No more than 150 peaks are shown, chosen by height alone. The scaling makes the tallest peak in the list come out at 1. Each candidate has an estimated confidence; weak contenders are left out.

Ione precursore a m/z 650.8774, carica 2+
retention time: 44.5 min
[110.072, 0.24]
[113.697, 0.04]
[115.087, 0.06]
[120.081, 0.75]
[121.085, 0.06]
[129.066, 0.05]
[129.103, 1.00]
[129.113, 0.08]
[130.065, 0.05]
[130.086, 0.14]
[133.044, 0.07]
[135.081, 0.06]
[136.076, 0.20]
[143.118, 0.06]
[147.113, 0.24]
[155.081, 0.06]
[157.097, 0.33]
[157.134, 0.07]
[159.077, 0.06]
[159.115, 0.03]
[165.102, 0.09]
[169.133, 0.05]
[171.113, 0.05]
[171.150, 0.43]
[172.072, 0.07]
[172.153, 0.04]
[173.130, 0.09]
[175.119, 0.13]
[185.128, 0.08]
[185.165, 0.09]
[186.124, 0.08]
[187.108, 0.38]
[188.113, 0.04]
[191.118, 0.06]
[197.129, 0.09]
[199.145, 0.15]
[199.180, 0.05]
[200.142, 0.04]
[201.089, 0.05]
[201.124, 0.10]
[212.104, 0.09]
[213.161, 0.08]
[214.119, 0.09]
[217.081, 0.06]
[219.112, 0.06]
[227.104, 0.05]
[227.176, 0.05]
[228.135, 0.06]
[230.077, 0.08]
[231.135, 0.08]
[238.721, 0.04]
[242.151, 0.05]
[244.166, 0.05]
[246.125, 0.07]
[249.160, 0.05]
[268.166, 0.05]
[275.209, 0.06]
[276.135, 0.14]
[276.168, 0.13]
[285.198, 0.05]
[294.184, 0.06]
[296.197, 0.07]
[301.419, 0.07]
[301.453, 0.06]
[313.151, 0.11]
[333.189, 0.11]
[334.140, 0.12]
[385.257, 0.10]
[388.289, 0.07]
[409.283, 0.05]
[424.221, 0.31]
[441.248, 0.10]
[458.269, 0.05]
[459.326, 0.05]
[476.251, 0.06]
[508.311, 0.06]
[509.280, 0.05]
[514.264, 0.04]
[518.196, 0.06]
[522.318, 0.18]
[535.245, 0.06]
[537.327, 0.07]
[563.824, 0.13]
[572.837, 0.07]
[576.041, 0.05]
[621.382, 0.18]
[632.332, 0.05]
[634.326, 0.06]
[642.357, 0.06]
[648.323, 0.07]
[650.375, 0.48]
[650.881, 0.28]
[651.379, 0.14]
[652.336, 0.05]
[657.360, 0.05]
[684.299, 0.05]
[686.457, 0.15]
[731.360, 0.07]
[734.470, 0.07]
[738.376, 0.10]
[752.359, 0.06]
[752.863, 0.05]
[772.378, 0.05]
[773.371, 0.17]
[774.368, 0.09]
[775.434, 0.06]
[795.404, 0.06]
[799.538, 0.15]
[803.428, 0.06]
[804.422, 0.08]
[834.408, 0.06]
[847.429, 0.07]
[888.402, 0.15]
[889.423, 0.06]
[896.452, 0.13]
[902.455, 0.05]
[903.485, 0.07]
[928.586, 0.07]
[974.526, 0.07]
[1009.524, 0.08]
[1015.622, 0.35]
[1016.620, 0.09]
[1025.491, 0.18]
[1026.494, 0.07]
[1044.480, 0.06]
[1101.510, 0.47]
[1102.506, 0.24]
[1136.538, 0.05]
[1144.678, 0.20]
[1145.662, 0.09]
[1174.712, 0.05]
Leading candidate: GVESEINLALKK
Reliability: 99%
Alternative assignments: n/a
Modified residues: none; Chemical formula: C57H101N15O19; Calculated mass: 1299.7398 Da; Bonds covered: 9 of 11; Order taken from the database: G1-V2, N7-L8
Peak labels:
147.113: y1+
275.209: y2+
388.289: y3+
459.326: y4+
686.457: y6+
799.538: y7+
928.586: y8+
1015.622: y9+
508.311: y9++
572.837: y10++
157.097: b2+
130.086: y1-NH3+
563.824: y10-H2O++
1009.524: b10-NH3+
129.103: a2+
650.881: p++
651.379: p++ M+1
1016.620: y9+ M+1

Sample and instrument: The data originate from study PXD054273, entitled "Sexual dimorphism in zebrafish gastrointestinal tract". Organism(s): Danio rerio. Experimental condition: material: gastrointestinal tract. Digestion: trypsin. Fragmentation by HCD; spectra measured on Q Exactive HF.